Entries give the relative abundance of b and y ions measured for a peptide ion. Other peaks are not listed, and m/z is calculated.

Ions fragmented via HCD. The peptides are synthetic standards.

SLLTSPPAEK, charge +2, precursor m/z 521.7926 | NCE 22
147.1128   30 <y1>
201.1234   709 <b2>
314.2074   340 <b3>
314.6687   10 <y6++>
365.1925   10 <y7++>
415.2551   190 <b4>
421.7346   440 <y8++>
444.2453   20 <y4>
478.2766   20 <y9++>
502.2871   60 <b5>
541.2980   440 <y5>
628.3301   549 <y6>
729.3777   999 <y7>
842.4618   789 <y8>
896.4724   20 <b9>

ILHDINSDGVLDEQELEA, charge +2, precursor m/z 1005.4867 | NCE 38
219.0975   100 <y2>
227.1754   30 <b2>
332.1816   40 <y3>
364.2343   559 <b3>
479.2613   999 <b4>
483.2380   90 <b9++>
532.7722   40 <b10++>
592.3453   509 <b5>
646.8277   30 <b12++>
706.3882   290 <b6>
793.4203   110 <b7>
908.4472   300 <b8>
965.4687   709 <b9>
1064.5371   679 <b10>
1177.6212   170 <b11>
1292.6481   150 <b12>
1421.6907   100 <b13>
1549.7493   20 <b14>

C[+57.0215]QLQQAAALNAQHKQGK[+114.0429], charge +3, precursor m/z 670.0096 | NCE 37
261.1557   250 <y1>
289.0965   999 <b2>
318.1772   220 <y2>
402.1806   300 <b3>
446.2358   40 <y3>
455.7463   50 <y7++>
512.7678   60 <y8++>
530.2391   60 <b4>
569.3098   80 <y9++>
574.3307   380 <y4>
604.8284   70 <y10++>
640.3469   100 <y11++>
658.2977   70 <b5>
675.8655   100 <y12++>
711.3896   380 <y5>
729.3348   30 <b6>
739.8948   30 <y13++>
800.3719   50 <b7>
839.4482   80 <y6>
874.4365   40 <b16++>
910.4854   240 <y7>
1024.5283   270 <y8>
1137.6123   120 <y9>
1208.6494   120 <y10>
1279.6865   140 <y11>
1350.7236   90 <y12>

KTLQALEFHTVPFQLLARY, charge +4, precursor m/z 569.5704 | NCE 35
182.0812   200 <y1>
230.1499   20 <b2>
261.6554   90 <y4++>
318.1974   30 <y5++>
338.1823   50 <y2>
343.2340   10 <b3>
409.2194   619 <y3>
455.9224   20 <b12+++>
471.2926   10 <b4>
522.3035   919 <y4>
534.7955   110 <b9++>
542.3297   50 <b5>
585.3193   430 <b10++>
604.3453   10 <y10++>
634.8535   729 <b11++>
635.3875   999 <y5>
655.4138   20 <b6>
683.3799   140 <b12++>
746.4090   190 <y12++>
756.9141   200 <b13++>
763.4461   120 <y6>
784.4564   30 <b7>
820.9434   110 <b14++>
877.4854   20 <b15++>
931.5247   20 <b8>
1068.5836   10 <b9>
1268.6997   30 <b11>

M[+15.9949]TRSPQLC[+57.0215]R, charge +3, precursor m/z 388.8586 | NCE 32
175.1190   999 <y1>
246.6154   20 <b4++>
335.1496   579 <y2>
337.1761   80 <y5++>
359.1711   150 <b6++>
405.1915   20 <b3>
448.2337   859 <y3>
458.7427   390 <y7++>
509.2665   260 <y8++>
576.2922   150 <y4>
673.3450   100 <y5>
717.3348   30 <b6>
760.3770   90 <y6>

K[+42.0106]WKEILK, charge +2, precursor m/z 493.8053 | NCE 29
147.1128   999 <y1>
260.1969   430 <y2>
357.1921   290 <b2>
364.2105   70 <b5++>
373.2809   100 <y3>
485.2871   170 <b3>
502.3235   150 <y4>
614.3297   390 <b4>
630.4185   500 <y5>
727.4138   679 <b5>
816.4978   230 <y6>
840.4978   480 <b6>

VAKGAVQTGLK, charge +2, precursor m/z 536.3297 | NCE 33
147.1128   100 <y1>
171.1128   80 <b2>
260.1969   20 <y2>
299.2078   20 <b3>
317.2183   60 <y3>
356.2292   50 <b4>
418.2660   100 <y4>
427.2664   40 <b5>
451.2769   599 <y9++>
486.7955   260 <y10++>
526.3348   20 <b6>
546.3246   100 <y5>
645.3930   120 <y6>
716.4301   110 <y7>
755.4410   80 <b8>
773.4516   999 <y8>
812.4625   30 <b9>
901.5466   240 <y9>
925.5466   10 <b10>
972.5837   70 <y10>

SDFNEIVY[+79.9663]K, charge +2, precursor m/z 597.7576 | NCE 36
147.1128   110 <y1>
203.0663   210 <b2>
350.1347   40 <b3>
390.1425   999 <y2>
464.1776   20 <b4>
489.2109   719 <y3>
593.2202   40 <b5>
602.2949   360 <y4>
731.3375   120 <y5>
845.3804   150 <y6>
992.4489   40 <y7>

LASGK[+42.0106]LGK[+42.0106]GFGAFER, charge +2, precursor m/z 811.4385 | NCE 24
175.1190   110 <y1>
185.1284   80 <b2>
272.1605   30 <b3>
304.1616   90 <y2>
451.2299   120 <y3>
499.2875   300 <b5>
522.2671   50 <y4>
579.2885   290 <y5>
612.3715   240 <b6>
647.3511   70 <y11++>
669.3930   30 <b7>
675.8619   150 <y12++>
719.3779   480 <y13++>
726.3569   130 <y6>
754.8964   100 <y14++>
783.3784   709 <y7>
839.4985   190 <b8>
896.5200   60 <b9>
953.4839   150 <y8>
1010.5054   999 <y9>
1043.5884   100 <b10>
1123.5895   559 <y10>
1171.6470   20 <b12>
1293.6949   60 <y11>
1350.7164   60 <y12>
1437.7485   100 <y13>

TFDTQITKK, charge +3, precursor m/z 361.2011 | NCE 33
147.1128   999 <y1>
249.1234   150 <b2>
275.2078   569 <y2>
359.7265   120 <y6++>
364.1503   160 <b3>
376.2554   839 <y3>
465.1980   70 <b4>
489.3395   509 <y4>
617.3981   170 <y5>
718.4457   220 <y6>
833.4727   230 <y7>

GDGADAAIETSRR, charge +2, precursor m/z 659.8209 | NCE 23
175.1190   50 <y1>
452.2540   420 <y8++>
509.7674   20 <y9++>
519.2997   30 <y4>
558.2155   10 <b7>
573.7968   999 <y11++>
631.3102   40 <y12++>
648.3423   10 <y5>
671.2995   10 <b8>
800.3421   20 <b9>
1144.5229   20 <b12>

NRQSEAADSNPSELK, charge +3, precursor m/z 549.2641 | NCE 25
147.1128   70 <y1>
243.6246   20 <b4++>
260.1969   100 <y2>
271.1513   50 <b2>
287.1658   180 <y5++>
308.1459   110 <b5++>
343.6645   320 <b6++>
379.1830   260 <b7++>
387.7032   40 <y7++>
389.2395   20 <y3>
399.2099   60 <b3>
436.6965   310 <b8++>
445.2167   40 <y8++>
476.2715   40 <y4>
480.2125   190 <b9++>
486.2419   80 <b4>
516.2538   40 <y10++>
537.2339   90 <b10++>
573.3243   999 <y5>
615.2845   470 <b5>
629.2764   10 <b12++>
686.3217   609 <b6>
687.3672   290 <y6>
693.7977   20 <b13++>
750.3397   20 <b14++>
757.3588   260 <b7>
774.3992   330 <y7>
872.3857   220 <b8>
889.4261   490 <y8>
959.4177   70 <b9>
960.4633   200 <y9>
1031.5004   70 <y10>
1073.4607   60 <b10>

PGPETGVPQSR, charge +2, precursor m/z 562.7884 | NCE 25
155.0815   60 <b2>
175.1190   20 <y1>
381.1768   180 <b4>
482.2245   80 <b5>
485.7513   999 <y9++>
487.2623   500 <y4>
514.2620   200 <y10++>
586.3307   50 <y5>
638.3144   230 <b7>
643.3522   270 <y6>
744.3999   320 <y7>
873.4424   90 <y8>
970.4952   80 <y9>
1027.5167   140 <y10>

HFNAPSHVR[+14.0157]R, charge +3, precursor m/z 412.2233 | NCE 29
175.1190   110 <y1>
285.1346   170 <b2>
291.1852   20 <y4++>
383.2275   110 <y6++>
396.1828   20 <b7++>
418.7461   110 <y7++>
444.3041   20 <y3>
470.2146   50 <b4>
475.7676   579 <y8++>
549.3018   999 <y9++>
654.2994   20 <b6>
765.4478   20 <y6>